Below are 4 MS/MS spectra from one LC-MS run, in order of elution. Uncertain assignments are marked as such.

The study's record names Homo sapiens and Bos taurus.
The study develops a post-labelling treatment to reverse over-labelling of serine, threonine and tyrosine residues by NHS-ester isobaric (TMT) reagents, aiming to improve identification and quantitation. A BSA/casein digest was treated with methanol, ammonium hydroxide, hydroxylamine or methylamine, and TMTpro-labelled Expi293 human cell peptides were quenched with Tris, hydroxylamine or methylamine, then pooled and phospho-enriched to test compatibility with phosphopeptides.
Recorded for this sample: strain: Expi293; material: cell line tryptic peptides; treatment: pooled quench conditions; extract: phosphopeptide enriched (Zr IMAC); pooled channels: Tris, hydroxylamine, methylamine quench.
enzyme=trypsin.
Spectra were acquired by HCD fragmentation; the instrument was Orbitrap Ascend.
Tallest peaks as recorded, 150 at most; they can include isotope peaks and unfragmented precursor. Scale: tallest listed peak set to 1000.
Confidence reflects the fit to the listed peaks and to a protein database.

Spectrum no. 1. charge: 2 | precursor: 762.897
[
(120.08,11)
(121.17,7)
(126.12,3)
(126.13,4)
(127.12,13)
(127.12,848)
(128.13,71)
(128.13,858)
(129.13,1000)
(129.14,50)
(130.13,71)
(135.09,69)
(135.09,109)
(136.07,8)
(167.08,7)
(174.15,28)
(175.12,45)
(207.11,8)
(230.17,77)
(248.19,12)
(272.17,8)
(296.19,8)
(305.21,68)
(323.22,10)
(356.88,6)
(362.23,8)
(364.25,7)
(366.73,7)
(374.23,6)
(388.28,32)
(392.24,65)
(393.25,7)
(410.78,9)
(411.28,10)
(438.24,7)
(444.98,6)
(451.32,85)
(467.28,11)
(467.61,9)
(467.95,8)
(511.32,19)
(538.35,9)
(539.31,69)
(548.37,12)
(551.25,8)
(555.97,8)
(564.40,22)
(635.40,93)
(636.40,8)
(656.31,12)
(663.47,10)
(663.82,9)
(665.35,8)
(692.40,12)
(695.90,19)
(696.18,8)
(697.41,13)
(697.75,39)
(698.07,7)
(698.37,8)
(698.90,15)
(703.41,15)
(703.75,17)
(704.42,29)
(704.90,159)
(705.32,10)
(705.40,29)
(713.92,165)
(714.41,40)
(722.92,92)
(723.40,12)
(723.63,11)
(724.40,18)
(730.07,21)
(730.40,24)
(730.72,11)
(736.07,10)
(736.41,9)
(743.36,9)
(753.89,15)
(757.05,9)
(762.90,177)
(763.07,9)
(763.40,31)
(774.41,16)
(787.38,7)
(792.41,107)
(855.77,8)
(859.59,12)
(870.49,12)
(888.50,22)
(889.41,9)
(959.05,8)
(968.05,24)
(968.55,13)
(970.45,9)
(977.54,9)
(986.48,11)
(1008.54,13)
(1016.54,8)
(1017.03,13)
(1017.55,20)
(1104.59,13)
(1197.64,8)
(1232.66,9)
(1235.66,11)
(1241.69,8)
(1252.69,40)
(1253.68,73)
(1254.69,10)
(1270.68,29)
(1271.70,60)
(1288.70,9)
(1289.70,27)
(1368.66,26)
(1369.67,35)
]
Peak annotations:
120.08,immonium F
126.12,reporter
126.13,reporter
127.12,reporter
127.12,reporter
128.13,reporter
128.13,reporter
129.13,reporter
129.14,reporter
130.13,reporter
305.21,whole tag
364.25,a1+
392.24,b1+
451.32,y1+
511.32,a2+
538.35,y2+
539.31,b2+
635.40,y3+
636.40,y3+ isotope
704.42,y4-H3PO4+
753.89,p-H2O++
762.90,p++
763.40,p++ isotope
792.41,b5-H3PO4+
888.50,y6-H3PO4+
986.48,y6+
Possible identities: {"[TMTpro]-SFPSS[Phospho]PSK[TMTpro]": "98%"}
Chemical formula: C53[13C]14H108N11[15N]4O22P
Monoisotopic mass: 1523.7882 Da
Explained intensity: 66%
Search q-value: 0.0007
Residues whose order the peaks leave open: P3-S5

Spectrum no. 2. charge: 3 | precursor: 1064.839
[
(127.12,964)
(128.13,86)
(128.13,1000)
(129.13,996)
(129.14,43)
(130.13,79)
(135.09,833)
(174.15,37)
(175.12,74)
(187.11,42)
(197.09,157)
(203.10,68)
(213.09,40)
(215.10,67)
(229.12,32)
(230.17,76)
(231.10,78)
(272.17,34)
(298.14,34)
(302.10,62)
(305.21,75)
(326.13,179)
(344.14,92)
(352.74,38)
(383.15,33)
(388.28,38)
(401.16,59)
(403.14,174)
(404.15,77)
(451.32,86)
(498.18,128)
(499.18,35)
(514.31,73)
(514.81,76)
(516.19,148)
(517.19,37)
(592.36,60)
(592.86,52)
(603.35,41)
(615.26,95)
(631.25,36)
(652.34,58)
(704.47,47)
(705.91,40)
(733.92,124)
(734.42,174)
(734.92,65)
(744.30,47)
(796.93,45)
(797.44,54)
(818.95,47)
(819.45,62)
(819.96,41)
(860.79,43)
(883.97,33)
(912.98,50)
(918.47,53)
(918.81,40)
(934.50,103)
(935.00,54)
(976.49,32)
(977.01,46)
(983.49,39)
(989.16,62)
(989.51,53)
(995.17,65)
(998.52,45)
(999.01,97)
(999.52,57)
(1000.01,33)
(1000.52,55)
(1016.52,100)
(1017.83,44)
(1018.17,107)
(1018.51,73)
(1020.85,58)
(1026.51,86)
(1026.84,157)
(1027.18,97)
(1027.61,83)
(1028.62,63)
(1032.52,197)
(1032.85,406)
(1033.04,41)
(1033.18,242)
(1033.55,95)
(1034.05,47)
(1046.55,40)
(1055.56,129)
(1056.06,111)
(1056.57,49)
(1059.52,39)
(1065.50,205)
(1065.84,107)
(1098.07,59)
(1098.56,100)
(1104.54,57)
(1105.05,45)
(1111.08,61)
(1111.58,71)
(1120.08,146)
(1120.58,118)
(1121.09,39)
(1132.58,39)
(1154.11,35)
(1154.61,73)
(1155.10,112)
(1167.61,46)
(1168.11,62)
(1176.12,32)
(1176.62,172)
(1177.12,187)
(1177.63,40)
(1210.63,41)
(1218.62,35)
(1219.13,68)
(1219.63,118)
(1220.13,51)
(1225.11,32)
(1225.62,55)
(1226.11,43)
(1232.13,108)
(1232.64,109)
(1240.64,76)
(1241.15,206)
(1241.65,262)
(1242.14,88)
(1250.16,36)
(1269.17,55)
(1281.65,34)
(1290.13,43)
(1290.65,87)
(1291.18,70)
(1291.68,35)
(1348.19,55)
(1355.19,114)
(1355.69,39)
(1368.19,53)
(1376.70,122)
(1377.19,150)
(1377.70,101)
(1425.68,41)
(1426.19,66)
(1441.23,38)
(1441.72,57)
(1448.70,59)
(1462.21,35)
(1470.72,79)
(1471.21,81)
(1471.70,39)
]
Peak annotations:
127.12,reporter
128.13,reporter
128.13,reporter
129.13,reporter
129.14,reporter
130.13,reporter
175.12,y1+
187.11,a2+
197.09,b2-H2O+
215.10,b2+
272.17,y2+
302.10,internal EGD
305.21,whole tag
326.13,b3-H2O+
344.14,b3+
352.74,y3++
383.15,b4-H2O+
401.16,b4+
403.14,internal TEGD
404.15,internal TEGD isotope
498.18,b5-H2O+
499.18,b5-H2O+ isotope
514.31,y6++
514.81,y6++ isotope
516.19,b5+
517.19,b5+ isotope
592.36,y7++
592.86,y7++ isotope
615.26,b6+
704.47,y3+
733.92,y10++
734.42,y10++ isotope
734.92,y10++ 2nd isotope
744.30,b7+
818.95,y12-H3PO4++
819.45,y12-H3PO4++ isotope
819.96,y12-H3PO4++ 2nd isotope
998.52,y15-H3PO4++
1027.61,y6+
1028.62,y6+ isotope
1176.12,y18-H3PO4++
1225.11,y18++
1225.62,y18++ isotope
1226.11,y18++ 2nd isotope
1240.64,y19-H3PO4++
1241.15,y19-H3PO4++ isotope
1241.65,y19-H3PO4++ 2nd isotope
1242.14,y19-H3PO4++ 3rd isotope
Possible identities: {"[Acetyl]-ATEGDVELELETETS[Phospho]GPERPPEK[TMTpro]PR": "70%", "[Acetyl]-ATEGDVELELETET[Phospho]SGPERPPEK[TMTpro]PR": "25%"}

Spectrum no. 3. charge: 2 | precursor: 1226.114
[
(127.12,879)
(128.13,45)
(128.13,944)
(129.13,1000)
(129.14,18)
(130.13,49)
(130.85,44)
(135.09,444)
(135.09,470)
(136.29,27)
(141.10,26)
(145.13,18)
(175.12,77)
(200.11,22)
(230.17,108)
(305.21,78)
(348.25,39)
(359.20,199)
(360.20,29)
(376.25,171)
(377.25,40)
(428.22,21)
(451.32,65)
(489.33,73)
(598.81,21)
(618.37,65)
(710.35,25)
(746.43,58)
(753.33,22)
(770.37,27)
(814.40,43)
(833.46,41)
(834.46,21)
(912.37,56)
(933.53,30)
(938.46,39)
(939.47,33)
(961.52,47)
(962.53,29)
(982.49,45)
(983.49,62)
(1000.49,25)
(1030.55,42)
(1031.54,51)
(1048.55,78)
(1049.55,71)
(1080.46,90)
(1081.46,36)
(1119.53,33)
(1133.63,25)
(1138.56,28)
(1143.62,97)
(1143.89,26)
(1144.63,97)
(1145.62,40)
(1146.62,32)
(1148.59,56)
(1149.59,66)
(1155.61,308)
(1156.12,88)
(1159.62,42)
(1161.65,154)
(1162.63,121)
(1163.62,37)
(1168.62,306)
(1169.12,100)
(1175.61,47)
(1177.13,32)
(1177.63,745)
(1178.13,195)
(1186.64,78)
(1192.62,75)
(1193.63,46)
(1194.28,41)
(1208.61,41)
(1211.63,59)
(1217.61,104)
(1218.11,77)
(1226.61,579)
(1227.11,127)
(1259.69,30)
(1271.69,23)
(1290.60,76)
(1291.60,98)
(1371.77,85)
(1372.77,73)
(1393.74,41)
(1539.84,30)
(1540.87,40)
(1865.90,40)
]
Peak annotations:
127.12,reporter
128.13,reporter
128.13,reporter
129.13,reporter
129.14,reporter
130.13,reporter
175.12,y1+
305.21,whole tag
348.25,a1+
359.20,y3+
360.20,y3+ isotope
376.25,b1+
377.25,b1+ isotope
428.22,y4-H3PO4+
489.33,b2+
618.37,b3+
746.43,b4+
814.40,y8-H3PO4+
833.46,b5+
912.37,y8+
933.53,a6+
961.52,b6+
962.53,b6+ isotope
982.49,y10-H3PO4+
1048.55,b7+
1049.55,b7+ isotope
1080.46,y10+
1081.46,y10+ isotope
1133.63,a8+
1143.62,b8-H2O+
1144.63,b8-H2O+ isotope
1145.62,b8-H2O+ 2nd isotope
1146.62,b8-H2O+ 3rd isotope
1161.65,b8+
1177.13,p-H3PO4++
1192.62,y12-H3PO4+
1193.63,y12-H3PO4+ isotope
1217.61,p-NH3++
1218.11,p-NH3++ isotope
1290.60,y12+
1291.60,y12+ isotope
1371.77,b10+
1372.77,b10+ isotope
1539.84,b12+
Possible identities: {"[TMTpro]-ALEQSQSLPLPAPTSTS[Phospho]PSR": "90%"}
Chemical formula: C96[13C]7H173N26[15N]2O38P
Monoisotopic mass: 2450.2379 Da
Explained intensity: 53%
Residues whose order the peaks leave open: P9-L10, P11-A12, P13-S17, P18-S19

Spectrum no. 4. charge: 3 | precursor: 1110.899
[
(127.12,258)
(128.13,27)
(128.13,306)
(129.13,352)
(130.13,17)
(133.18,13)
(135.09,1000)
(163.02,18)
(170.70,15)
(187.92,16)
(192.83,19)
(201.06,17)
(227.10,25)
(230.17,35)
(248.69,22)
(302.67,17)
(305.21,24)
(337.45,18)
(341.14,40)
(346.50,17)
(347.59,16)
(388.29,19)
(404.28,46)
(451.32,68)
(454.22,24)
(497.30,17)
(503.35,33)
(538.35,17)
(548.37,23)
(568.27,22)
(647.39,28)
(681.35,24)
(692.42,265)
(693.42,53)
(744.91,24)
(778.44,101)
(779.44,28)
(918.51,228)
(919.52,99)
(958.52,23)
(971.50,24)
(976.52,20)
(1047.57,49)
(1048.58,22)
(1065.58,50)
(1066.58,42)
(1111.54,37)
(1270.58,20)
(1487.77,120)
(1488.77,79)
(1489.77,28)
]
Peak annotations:
127.12,reporter
128.13,reporter
128.13,reporter
129.13,reporter
130.13,reporter
227.10,internal PE
305.21,whole tag
341.14,internal PEN
404.28,b1+
451.32,y1+
454.22,internal PENL
503.35,b2+
538.35,y2+
568.27,internal PENLN
647.39,b4+
681.35,internal PENLNL
692.42,y4+
693.42,y4+ isotope
778.44,b5+
779.44,b5+ isotope
918.51,y6+
919.52,y6+ isotope
958.52,b7-H2O+
1047.57,b8+
1048.58,b8+ isotope
1065.58,y7+
1066.58,y7+ isotope
1487.77,b14-H3PO4+
1488.77,b14-H3PO4+ isotope
1489.77,b14-H3PO4+ 2nd isotope
Possible identities: {"[TMTpro]-VVGSMPTAGSAGS[Phospho]VPENLNLFPEPGSK[TMTpro]": "45%", "[TMTpro]-VVGSMPTAGS[Phospho]AGSVPENLNLFPEPGSK[TMTpro]": "45%"}